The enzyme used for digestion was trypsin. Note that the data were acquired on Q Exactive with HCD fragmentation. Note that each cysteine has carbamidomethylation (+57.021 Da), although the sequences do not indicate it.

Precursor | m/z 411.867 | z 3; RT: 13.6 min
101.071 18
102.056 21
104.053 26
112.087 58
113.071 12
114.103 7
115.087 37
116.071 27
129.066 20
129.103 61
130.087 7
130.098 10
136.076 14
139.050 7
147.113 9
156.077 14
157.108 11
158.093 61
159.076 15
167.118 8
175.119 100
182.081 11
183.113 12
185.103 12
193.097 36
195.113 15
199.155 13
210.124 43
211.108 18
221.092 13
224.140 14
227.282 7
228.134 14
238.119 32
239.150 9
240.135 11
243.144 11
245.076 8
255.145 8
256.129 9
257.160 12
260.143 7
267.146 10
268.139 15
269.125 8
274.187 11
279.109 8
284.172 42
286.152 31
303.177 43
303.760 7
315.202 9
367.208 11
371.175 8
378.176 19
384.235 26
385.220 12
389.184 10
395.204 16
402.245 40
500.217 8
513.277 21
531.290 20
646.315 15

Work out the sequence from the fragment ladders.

Since the precursor at m/z 411.867 has charge 3+, its neutral mass is 1232.579 Da.

Beginning at water plus a proton (19.018), read the y ions from the C-terminus:
y1 175.119: +156.101 = R
y2 303.177: +128.058 = Q
y3 402.245: +99.068 = V
y4 531.290: +129.045 = E
y5 646.315: +115.025 = D
From the end of the y ladder to the whole peptide (MH+): 587.27 = an open gap

b series (read from the N-terminus; start 1.007, a proton):
b2 260.143: +259.136 = a gap, perhaps K + M
b3 389.184: +129.041 = E

The complement of y 646.315 lies 199.09 from b 389.184: a gap, perhaps A + Q

The steps fix (259.136 Da)E(199.09 Da)DEVQR, where a mass stands for residues that they leave open.

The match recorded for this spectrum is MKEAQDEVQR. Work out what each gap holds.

259.136: MK, 259.135 by calculation
199.09: AQ, 199.096 by calculation
The peptide's calculated mass is 1232.582 Da.

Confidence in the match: firm, 99%
Annotated peaks: 175.119 is y1; 158.093 is y1-NH3; 112.087 is imm R-NH3; 303.177 is y2; 402.245 is y3; 286.152 is y2-NH3; 104.053 is imm M; 384.235 is y3-H2O; 513.277 is y4-H2O; 102.056 is imm E; 531.290 is y4; 101.071 is imm Q; 646.315 is y5; 385.220 is y3-NH3; 157.108 is y1-H2O; 389.184 is b3; 371.175 is b3-H2O; 260.143 is b2